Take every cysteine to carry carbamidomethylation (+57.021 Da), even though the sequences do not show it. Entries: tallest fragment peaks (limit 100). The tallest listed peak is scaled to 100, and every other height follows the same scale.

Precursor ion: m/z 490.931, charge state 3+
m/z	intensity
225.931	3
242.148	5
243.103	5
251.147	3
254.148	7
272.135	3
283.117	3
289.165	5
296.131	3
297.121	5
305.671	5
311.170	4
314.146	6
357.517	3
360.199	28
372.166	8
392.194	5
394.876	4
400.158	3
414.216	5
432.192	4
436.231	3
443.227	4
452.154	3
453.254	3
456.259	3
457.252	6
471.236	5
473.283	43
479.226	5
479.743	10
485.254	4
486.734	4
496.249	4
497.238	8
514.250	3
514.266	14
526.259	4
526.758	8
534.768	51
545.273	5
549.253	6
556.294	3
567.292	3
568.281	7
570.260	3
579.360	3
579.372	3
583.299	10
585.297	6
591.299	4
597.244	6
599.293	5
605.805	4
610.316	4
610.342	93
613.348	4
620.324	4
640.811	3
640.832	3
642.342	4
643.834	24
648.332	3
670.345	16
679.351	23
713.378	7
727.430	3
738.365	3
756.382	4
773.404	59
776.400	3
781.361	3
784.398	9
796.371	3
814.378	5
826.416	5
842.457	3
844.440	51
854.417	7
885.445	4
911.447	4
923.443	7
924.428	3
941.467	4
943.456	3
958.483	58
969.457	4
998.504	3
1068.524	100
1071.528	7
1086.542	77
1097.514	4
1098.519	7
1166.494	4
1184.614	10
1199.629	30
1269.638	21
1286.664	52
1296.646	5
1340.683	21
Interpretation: IASIQNAYHLANR, probability 99%
Matched intensity: 61%; Organism: Caulobacter vibrioides; Precursor neutral mass: 1469.771 Da; Residues whose order the peaks leave open: N12-R13
Peak assignments: 289.165 y2, 360.199 y3, 473.283 y4, 610.342 y5, 305.671 y5^2, 773.404 y6, 844.440 y7, 958.483 y8, 479.743 y8^2, 1086.542 y9, 1199.629 y10, 1286.664 y11, 643.834 y11^2, 679.351 y12^2, 998.504 b9, 556.294 b10^2, 272.135 y2-NH3, 456.259 y4-NH3, 756.382 y6-NH3, 414.216 y7-NH3^2, 941.467 y8-NH3, 471.236 y8-NH3^2, 1269.638 y11-NH3, 1340.683 y12-NH3, 670.345 y12-H2O^2, 254.148 b3-H2O, 610.316 b6-NH3, 583.299 b11-NH3^2, 485.254 precursor-NH3^3, 242.148 int(IQ), 314.146 int(QNA), 372.166 int(AYH), 436.231 int(HLAN), 443.227 int(SIQN)

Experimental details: Material from Caulobacter vibrioides NA1000 was analysed. Recorded for this sample: strain: NA1000; material: whole cells. Protein digestion was performed with trypsin. MS/MS acquired on timsTOF Pro.